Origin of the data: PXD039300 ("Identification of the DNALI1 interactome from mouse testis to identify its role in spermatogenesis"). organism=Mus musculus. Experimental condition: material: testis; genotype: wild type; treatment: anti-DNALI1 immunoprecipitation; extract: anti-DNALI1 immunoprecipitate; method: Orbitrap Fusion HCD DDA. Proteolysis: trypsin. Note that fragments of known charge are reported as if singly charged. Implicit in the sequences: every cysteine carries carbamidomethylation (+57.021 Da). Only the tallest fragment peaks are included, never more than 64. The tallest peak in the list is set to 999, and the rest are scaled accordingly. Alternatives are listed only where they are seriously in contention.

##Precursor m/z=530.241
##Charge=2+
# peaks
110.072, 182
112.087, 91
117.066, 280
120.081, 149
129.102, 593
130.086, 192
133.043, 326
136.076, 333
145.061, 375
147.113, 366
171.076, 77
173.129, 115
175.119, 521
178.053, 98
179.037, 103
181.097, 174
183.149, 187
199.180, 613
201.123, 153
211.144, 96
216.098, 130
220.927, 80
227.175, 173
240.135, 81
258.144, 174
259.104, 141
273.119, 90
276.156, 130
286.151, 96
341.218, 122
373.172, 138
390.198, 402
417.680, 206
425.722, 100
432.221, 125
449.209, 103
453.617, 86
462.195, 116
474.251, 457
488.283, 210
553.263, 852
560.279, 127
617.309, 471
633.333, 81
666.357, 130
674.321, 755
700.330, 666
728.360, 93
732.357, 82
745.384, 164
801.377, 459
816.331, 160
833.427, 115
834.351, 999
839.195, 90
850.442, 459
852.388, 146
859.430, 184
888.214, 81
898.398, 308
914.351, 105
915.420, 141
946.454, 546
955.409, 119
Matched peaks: 147.113 y1 +K; 276.156 y2 +E; 390.198 y3 +N; 553.263 y4 +Y; 700.330 y5 +F; 801.377 y6 +T; 915.420 y7 +N; 145.061 b2 +SG; 259.104 b3 +N; 129.102 y1-H2O; 130.086 y1-NH3; 258.144 y2-H2O; 373.172 y3-NH3; 898.398 y7-NH3; 449.209 y7-H2O^2+; 955.409 y8-NH3; 117.066 a2; 273.119 internal-GNT; 120.081 Imm-F; 136.076 Imm-Y
Putative IDs: {"SGNTFYNEK": 0.99}
Source protein: IgA heavy chain VDJ region (X5J5S9); Position in protein: 47-55; Organism: Mus musculus; Measured neutral mass: 1058.467 Da; Residues the ladder does not order: S1-G2